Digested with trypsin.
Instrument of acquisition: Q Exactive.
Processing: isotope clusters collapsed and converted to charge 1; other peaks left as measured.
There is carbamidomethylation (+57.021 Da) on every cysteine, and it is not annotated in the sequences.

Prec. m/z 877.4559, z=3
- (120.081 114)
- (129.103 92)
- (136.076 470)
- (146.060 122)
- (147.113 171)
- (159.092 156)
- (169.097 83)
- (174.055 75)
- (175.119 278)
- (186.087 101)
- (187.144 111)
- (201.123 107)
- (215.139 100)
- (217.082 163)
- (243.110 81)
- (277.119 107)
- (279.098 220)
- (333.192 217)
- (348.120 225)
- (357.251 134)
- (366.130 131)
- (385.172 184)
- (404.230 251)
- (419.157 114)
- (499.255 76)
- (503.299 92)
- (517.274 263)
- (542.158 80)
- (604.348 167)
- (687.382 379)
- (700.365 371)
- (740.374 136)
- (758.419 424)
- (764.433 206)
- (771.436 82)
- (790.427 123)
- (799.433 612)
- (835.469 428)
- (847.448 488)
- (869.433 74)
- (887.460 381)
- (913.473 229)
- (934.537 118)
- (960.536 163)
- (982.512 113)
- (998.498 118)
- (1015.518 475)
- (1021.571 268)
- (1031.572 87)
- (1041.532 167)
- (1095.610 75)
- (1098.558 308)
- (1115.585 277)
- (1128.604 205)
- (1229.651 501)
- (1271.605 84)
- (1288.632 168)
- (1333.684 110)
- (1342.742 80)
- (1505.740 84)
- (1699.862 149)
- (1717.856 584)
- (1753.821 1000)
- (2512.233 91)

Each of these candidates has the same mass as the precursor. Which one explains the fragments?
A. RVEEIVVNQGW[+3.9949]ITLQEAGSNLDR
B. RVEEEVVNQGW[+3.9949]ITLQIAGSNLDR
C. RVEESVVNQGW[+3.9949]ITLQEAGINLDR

C

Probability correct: 0.90
Annotation: 159.092 Imm-W, 175.119 y1, 186.087 int QG, 187.144 int IT-28, 215.139 int IT, 217.082 int ES, 243.110 int NQ, 517.274 y4, 687.382 y6, 700.365 b6, 758.419 y7, 771.436 a7, 799.433 b7, 887.460 y8, 913.473 b8, 998.498 y9-17, 1015.518 y9, 1041.532 b9, 1098.558 b10, 1128.604 y10, 1229.651 y11, 1271.605 b11-17, 1288.632 b11, 1342.742 y12